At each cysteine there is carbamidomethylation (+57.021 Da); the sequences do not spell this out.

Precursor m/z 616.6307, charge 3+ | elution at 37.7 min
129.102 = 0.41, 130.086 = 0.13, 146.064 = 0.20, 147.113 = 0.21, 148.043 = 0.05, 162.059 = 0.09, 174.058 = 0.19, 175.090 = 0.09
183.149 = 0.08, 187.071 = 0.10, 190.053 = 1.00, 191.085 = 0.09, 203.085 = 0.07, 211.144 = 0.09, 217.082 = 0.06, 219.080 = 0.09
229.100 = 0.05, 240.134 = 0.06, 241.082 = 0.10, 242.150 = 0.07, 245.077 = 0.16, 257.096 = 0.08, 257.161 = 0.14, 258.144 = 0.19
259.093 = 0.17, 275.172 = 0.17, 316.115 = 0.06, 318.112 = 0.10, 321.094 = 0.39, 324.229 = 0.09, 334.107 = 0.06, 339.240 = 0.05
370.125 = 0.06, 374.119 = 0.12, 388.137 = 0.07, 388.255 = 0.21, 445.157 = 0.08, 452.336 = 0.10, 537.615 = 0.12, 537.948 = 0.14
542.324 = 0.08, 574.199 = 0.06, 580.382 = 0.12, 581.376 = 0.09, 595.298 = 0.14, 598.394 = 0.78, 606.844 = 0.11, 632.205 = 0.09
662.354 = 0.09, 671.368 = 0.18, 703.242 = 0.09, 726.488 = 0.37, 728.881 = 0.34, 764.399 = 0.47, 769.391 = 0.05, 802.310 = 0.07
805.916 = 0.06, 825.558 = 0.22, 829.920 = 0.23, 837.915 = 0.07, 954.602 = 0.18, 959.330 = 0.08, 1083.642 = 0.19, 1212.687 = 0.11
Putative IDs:
1) (+42.01)-M(+15.99)MADEEEEVKPILQK: favoured, 70%
2) (+42.01)-MM(+15.99)ADEEEEVKPILQK: outside chance, 25%
Too few site-determining ions to place the modification firmly.
Taxon: Homo sapiens | Measured neutral mass: 1846.870 Da
Assigned peaks (first sequence): b(1) (190.05) | y(5) (598.39) | y(13)^2+ (764.40) | y(1)-H2O (129.10) | b(2) (321.09) | y(6) (726.49) | y(12)^2+ (728.88) | y(14)^2+ (829.92) | y(7) (825.56) | y(3) (388.26) | y(1) (147.11) | y(9) (1083.64) | y(2)-NH3 (258.14) | y(8) (954.60) | y(11)^2+ (671.37) | y(2) (275.17) | int EE (259.09) | int DE (245.08) | y(2)-H2O (257.16) | precursor-CH4SO^3+ (595.30) | y(1)-NH3 (130.09) | b(3)-H2O (374.12) | y(10) (1212.69) | y(10)^2+ (606.84) | int MAD (318.11) | int AD (187.07) | int EE-H2O (241.08) | a(1) (162.06) | int PIL (324.23) | int MA-CO (175.09) | int PI (211.14) | b(2)-CH4SO (257.10) | int PI-CO (183.15) | b(8)-CH4SO (959.33) | int ADEE (445.16) | y(9)^2+ (542.32) | int EEE (388.14) | int LQ (242.15) | int MA (203.09) | int DE-CO (217.08) | int EEE-H2O (370.13) | int ADE (316.12) | int KPI (339.24)

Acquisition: Sample from Homo sapiens. The proteins were cleaved with trypsin. Method used for fragmentation: HCD.